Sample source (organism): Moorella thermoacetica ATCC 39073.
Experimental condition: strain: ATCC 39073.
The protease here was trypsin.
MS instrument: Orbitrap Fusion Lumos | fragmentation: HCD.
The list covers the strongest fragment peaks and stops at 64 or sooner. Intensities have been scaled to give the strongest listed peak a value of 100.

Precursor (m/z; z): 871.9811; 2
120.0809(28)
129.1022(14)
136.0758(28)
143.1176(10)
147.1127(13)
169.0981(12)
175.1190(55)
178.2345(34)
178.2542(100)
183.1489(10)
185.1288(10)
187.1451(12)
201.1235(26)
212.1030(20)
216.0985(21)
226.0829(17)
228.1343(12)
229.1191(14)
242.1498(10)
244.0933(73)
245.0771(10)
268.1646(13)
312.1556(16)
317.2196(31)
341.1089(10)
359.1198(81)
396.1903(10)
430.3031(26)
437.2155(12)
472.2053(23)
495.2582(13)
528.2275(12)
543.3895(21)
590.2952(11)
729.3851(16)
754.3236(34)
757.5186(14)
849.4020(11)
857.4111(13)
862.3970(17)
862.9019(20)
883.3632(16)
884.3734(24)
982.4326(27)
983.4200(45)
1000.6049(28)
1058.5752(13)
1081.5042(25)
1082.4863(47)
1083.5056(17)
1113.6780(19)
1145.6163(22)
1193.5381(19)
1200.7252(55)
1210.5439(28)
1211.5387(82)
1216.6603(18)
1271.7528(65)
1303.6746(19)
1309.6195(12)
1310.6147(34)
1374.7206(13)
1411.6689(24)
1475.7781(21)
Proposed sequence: NEDIASLQDTIIIGLK [99%]
Chemical formula: C76H131N19O27; Calculated mass: 1741.9462 Da; Explained intensity: 32%; Cleavages seen: 11 of 15; Measured neutral mass: 1741.948 Da; Stretches of unproven order: N1-E2, Q8-D9, T10-I11, G14-L15
Fragment ions: y1 +K = 147.11, y3 +GL = 317.22, y4 +I = 430.30, y5 +I = 543.39, y7 +TI = 757.52, y9 +QD = 1000.60, y10 +L = 1113.68, y11 +S = 1200.73, y12 +A = 1271.75, b2 +NE = 244.09, b3 +D = 359.12, b4 +I = 472.21, y1-H2O = 129.10, b2-H2O = 226.08, b3-H2O = 341.11, a2 = 216.10
Looks chimeric with: GTATTVEVVEGMEFDR, 2+, precursor 870.91. Ions: y1 = 175.12, y3 = 437.22, y6 = 754.32, y7 = 883.36, y8 = 982.43, y9 = 1081.50, y10 = 1210.54, y11 = 1309.62